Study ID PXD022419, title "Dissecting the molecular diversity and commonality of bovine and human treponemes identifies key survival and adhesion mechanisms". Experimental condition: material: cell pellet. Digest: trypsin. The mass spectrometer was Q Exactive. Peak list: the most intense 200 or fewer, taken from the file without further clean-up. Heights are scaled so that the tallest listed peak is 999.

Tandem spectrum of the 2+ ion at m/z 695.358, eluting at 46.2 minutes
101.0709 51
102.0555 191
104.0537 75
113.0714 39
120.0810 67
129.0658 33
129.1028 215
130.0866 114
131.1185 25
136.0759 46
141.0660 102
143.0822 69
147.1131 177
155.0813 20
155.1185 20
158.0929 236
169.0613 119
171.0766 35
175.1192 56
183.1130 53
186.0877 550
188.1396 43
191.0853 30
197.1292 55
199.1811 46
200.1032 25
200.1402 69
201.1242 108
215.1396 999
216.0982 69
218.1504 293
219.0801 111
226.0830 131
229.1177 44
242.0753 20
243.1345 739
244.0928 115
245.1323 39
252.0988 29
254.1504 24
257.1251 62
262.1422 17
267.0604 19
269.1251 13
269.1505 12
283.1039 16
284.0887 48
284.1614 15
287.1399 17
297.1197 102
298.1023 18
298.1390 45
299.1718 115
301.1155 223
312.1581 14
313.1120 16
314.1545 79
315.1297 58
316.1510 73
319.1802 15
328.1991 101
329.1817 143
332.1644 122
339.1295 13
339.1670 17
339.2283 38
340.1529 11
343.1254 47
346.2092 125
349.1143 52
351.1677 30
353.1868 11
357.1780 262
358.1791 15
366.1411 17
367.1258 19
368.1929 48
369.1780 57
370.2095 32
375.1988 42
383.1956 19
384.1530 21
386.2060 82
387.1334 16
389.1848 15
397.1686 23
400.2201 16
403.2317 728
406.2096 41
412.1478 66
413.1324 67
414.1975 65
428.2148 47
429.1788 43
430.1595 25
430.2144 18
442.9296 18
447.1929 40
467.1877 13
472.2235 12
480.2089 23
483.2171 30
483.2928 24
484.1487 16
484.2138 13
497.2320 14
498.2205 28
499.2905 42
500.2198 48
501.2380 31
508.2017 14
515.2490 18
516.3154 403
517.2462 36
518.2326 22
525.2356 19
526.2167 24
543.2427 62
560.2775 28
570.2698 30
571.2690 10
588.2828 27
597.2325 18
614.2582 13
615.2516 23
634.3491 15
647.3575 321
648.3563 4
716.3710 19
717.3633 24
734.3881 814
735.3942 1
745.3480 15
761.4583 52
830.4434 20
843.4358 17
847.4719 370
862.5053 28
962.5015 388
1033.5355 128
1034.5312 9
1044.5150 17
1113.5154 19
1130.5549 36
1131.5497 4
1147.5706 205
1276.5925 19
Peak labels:
147.1131: y1
218.1504: y2
346.2092: y3
403.2317: y4
516.3154: y5
647.3575: y6
734.3881: y7
847.4719: y8
962.5015: y9
1033.5355: y10
1147.5706: y11
243.1345: b2
357.1780: b3
428.2148: b4
543.2427: b5
1044.5150: b10
129.1028: y1-H2O
130.0866: y1-NH3
200.1402: y2-H2O
201.1242: y2-NH3
328.1991: y3-H2O
386.2060: y4-NH3
499.2905: y5-NH3
716.3710: y7-H2O
717.3633: y7-NH3
830.4434: y8-NH3
1130.5549: y11-NH3
339.1670: b3-H2O
340.1529: b3-NH3
525.2356: b5-H2O
526.2167: b5-NH3
215.1396: a2
329.1817: a3
400.2201: a4
515.2490: a5
158.0929: internal NA-CO
186.0877: internal NA
191.0853: internal SM-CO
200.1032: internal QA
216.0982: internal EN-CO
219.0801: internal SM
226.0830: internal EN-H2O
229.1177: internal DI
244.0928: internal EN
245.1323: internal ML
257.1251: internal GQA
297.1197: internal ENA-H2O
298.1390: internal DIS-H2O
299.1718: internal LGQ
301.1155: internal NAD
314.1545: internal ISM-H2O
315.1297: internal ENA
316.1510: internal DIS
332.1644: internal ISM
370.2095: internal LGQA
389.1848: internal SMLG
414.1975: internal NADI
430.1595: internal ENAD
430.2144: internal MLGQ
447.1929: internal DISM
101.0709: immonium Q
102.0555: immonium E
104.0537: immonium M
358.1791: b3 M+1
648.3563: y6 M+1
735.3942: y7 M+1
1034.5312: y10 M+1
1131.5497: y11-NH3 M+1
Proposed sequence: LENADISMLGQAK
Assignment confidence: almost certain, 99%
Elemental formula: C58H100N16O21S; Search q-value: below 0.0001; Measured neutral mass: 1388.701 Da